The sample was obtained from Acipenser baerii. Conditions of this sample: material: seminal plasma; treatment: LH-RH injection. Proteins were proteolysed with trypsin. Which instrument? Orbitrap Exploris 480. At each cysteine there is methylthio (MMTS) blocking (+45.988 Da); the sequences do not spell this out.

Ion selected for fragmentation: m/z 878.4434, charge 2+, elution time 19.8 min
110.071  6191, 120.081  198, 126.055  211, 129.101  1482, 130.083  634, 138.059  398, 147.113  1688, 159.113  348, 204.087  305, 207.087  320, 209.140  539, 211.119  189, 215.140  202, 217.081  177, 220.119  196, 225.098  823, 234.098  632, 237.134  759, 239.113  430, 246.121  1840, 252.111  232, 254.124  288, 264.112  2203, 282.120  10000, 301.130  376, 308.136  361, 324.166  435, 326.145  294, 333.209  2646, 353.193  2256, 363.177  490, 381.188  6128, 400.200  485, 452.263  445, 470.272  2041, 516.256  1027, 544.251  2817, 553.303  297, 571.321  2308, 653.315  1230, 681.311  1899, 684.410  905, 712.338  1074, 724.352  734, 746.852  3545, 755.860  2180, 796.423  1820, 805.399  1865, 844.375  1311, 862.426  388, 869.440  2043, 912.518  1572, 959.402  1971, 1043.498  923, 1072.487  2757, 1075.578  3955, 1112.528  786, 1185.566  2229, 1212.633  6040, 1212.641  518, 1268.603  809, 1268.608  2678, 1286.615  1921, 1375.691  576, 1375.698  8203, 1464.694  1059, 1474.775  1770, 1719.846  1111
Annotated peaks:
y1+	147.113
y3+	333.209
y4+	470.272
y5+	571.321
y6+	684.410
y8+	912.518
y9+	1075.578
y10+	1212.641
y11+	1375.698
y12+	1474.775
b3+	282.120
b4+	381.188
b5+	544.251
b6+	681.311
b7+	844.375
b8+	959.402
b9+	1072.487
b10+	1185.566
b11+	1286.615
b12++	712.338
b13++	755.860
b14++	805.399
y1-H2O+	129.101
y4-H2O+	452.263
y5-H2O+	553.303
b3-H2O+	264.112
b4-H2O+	363.177
b11-H2O+	1268.608
b13-H2O++	746.852
a3+	254.124
a4+	353.193
a5+	516.256
a6+	653.315
prec-H2O++	869.440
int(SH-H2O)	207.087
int(HV-CO)	209.140
int(TH-CO)	211.119
int(LT)	215.140
int(SH)	225.098
int(HV)	237.134
int(TH)	239.113
int(YH)	301.130
int(THS-H2O)	308.136
int(SHV)	324.166
int(THS)	326.145
int(HVY)	400.200
imm(H)	110.071
Peptide: GSHVYHYDLLTHSVK (almost certain)
Modifications: none
Theoretical neutral mass: 1754.8740 Da
Error: -1.0 ppm
Explained intensity: 82%
Backbone bonds with an ion: 12 of 14
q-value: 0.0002
From protein: Hemopexin (EOD39_8462, A0A662YXL0)
Position in protein: 212-226